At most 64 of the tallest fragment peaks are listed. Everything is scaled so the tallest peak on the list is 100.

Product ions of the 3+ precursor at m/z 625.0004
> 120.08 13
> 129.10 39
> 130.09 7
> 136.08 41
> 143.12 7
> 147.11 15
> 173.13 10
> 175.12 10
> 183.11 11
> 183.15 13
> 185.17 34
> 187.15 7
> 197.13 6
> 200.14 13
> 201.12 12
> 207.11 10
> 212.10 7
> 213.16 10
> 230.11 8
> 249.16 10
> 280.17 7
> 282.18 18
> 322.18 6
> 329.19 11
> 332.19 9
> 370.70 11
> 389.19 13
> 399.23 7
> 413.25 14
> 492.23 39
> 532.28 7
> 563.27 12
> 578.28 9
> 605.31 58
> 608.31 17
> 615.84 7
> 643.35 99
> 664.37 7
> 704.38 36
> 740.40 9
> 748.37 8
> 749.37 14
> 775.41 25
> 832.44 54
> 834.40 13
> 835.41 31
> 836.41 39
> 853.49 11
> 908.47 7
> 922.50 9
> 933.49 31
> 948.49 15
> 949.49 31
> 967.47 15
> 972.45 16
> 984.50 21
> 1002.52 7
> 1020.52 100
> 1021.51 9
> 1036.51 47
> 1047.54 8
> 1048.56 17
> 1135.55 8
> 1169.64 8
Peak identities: 147.11 (y1), 332.19 (y3), 492.23 (y4), 605.31 (y5), 704.38 (y6), 775.41 (y7), 832.44 (y8), 933.49 (y9), 1020.52 (y10), 615.84 (y12++), 200.14 (b2), 329.19 (b3), 643.35 (b6), 322.18 (b6++), 740.40 (b7), 370.70 (b7++), 853.49 (b8), 1169.64 (b12), 129.10 (y1-H2O), 130.09 (y1-NH3), 1002.52 (y10-H2O), 183.11 (b2-NH3), 922.50 (b9-H2O), 173.13 (int(IS-CO)), 185.17 (int(VL-CO)), 201.12 (int(IS)), 212.10 (int(NP)), 213.16 (int(VL)), 230.11 (int(TGA)), 399.23 (int(PLST))
Putative peptide: AKEISNPLSTGAVLC[+57.0215]GQK
Probability correct: 0.99
Close rivals: none
Formula: C79H137N23O27S
Theoretical neutral mass: 1871.9775 Da
Matched intensity: 58%
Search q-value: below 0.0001
Protein: FAD-binding FR-type domain-containing protein (KIW84_065957, A0A9D5AAH0)
Residues: 256-273
Protein's organism: Pisum sativum
Residues whose order the peaks leave open: A1-K2, I4-N6, G16-Q17

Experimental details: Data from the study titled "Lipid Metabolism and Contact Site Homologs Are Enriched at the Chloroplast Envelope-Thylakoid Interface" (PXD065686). In terms of species, the sample is from Lathyrus oleraceus. Sample conditions: material: chloroplast membrane fraction; extract: sucrose gradient membrane fraction, in-gel tryptic digest. Proteins were subjected to digestion with trypsin. Acquisition instrument: Orbitrap Eclipse.